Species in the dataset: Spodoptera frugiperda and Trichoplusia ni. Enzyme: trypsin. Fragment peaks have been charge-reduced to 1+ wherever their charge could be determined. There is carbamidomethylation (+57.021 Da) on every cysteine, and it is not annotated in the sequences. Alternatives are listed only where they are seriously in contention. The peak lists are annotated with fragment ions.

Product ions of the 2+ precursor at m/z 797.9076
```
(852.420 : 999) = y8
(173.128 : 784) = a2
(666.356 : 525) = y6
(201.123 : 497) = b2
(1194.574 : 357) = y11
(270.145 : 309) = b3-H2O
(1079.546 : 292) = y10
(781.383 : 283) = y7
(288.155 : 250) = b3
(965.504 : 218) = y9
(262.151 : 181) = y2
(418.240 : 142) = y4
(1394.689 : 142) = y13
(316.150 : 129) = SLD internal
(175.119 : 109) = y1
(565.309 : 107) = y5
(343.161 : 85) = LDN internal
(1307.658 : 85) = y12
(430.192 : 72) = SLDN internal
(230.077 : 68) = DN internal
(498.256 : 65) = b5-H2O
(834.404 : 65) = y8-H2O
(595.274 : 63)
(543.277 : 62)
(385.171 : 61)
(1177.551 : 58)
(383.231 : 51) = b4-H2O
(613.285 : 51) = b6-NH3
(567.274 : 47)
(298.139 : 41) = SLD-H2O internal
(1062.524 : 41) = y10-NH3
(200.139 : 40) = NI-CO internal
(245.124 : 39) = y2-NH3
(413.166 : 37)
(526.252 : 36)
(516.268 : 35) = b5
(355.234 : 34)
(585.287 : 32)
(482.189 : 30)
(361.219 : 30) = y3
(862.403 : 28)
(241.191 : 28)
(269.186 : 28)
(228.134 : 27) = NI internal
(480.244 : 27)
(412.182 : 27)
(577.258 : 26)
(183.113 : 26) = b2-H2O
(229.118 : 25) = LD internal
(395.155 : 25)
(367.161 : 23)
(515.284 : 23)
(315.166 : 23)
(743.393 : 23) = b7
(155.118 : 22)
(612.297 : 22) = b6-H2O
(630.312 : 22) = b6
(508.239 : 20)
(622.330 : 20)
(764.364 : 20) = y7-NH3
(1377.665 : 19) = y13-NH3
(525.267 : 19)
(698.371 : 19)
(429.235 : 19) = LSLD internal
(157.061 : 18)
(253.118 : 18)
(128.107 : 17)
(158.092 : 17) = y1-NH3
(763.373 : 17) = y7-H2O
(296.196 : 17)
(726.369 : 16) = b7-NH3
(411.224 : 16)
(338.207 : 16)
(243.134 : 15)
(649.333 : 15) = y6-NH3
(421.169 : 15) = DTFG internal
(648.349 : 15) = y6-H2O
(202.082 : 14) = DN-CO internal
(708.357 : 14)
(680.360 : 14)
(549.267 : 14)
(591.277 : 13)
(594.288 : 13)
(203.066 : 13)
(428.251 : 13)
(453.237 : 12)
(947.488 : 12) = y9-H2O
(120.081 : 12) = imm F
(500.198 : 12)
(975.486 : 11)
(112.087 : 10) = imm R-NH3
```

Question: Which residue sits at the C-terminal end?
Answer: R, arginine.

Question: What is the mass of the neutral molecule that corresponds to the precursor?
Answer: 1593.801 Da = 2 × (m/z − 1.00728).

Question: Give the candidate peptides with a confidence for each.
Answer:
- SLSLDNIADTFGVSR, confident

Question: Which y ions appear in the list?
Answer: y1, y2, y3, y4, y5, y6, y7, y8, y9, y10, y11, y12 and y13.

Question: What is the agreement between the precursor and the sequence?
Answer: The expected m/z is 797.9072, making the error +0.5 ppm.

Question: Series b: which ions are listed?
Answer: b2, b3, b5, b6 and b7.